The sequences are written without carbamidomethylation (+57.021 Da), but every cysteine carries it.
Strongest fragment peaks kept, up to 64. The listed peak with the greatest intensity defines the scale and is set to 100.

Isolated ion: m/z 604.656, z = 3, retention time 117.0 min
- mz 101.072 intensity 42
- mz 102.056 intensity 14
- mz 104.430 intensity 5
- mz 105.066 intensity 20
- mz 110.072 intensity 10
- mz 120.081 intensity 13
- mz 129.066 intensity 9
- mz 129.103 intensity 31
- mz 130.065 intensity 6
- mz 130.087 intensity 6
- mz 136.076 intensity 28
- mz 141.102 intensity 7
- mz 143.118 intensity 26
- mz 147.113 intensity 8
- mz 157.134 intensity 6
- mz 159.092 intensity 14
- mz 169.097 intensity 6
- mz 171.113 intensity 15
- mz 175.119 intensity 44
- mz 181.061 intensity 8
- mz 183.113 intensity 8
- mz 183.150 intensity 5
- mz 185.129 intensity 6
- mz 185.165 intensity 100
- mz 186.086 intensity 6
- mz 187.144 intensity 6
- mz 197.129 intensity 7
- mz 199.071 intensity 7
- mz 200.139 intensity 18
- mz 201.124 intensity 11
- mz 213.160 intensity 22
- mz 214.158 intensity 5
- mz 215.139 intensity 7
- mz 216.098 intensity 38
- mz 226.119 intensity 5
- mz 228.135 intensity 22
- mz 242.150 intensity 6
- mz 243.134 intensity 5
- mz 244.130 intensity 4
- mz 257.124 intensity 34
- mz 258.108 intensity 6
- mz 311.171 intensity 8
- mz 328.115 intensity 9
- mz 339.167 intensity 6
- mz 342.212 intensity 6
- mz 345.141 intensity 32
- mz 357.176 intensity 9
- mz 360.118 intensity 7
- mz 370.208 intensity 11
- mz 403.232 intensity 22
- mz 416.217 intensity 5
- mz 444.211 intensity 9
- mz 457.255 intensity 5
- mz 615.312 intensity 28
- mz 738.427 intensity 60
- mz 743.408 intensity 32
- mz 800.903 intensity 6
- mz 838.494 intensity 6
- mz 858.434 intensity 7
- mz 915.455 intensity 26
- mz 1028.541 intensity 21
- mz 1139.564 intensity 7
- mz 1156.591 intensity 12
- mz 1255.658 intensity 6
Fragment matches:
y(1)+ +R: 175.119
y(3)+ +LD: 403.232
y(5)+ +PD: 615.312
y(6)+ +K: 743.408
y(7)+ +D: 858.434
y(8)+ +G: 915.455
y(9)+ +L: 1028.541
y(10)+ +Q: 1156.591
y(11)+ +V: 1255.658
b(2)+ +LV: 213.160
y(10)-NH3+: 1139.564
a(2)+: 185.165
QEV-H2O internal: 339.167
SQE internal: 345.141
QEV internal: 357.176
VSQE internal: 444.211
Imm-Q: 101.072
Imm-E: 102.056
Suggested sequence: LVSQEVQLGDKPDLDR - 99%
Mods: none | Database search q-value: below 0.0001 | Source protein: ATP synthase gamma chain (atpG, Q7WEM8) | Protein positions: 133-148 | Species: Bordetella bronchiseptica | Measured neutral mass: 1810.946 Da | Order not fixed by the main ion series: L1-V2, S3-E5, P12-D13, L14-D15

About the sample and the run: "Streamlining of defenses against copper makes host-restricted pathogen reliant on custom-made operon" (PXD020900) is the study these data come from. Biological source: Bordetella bronchiseptica. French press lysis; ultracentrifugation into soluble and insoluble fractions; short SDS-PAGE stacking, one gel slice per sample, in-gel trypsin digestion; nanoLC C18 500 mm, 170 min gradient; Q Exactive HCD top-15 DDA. Sample conditions: material: cells; medium: Stainer-Scholte medium. The digest was prepared with trypsin. Tandem mass spectra were obtained on Q Exactive.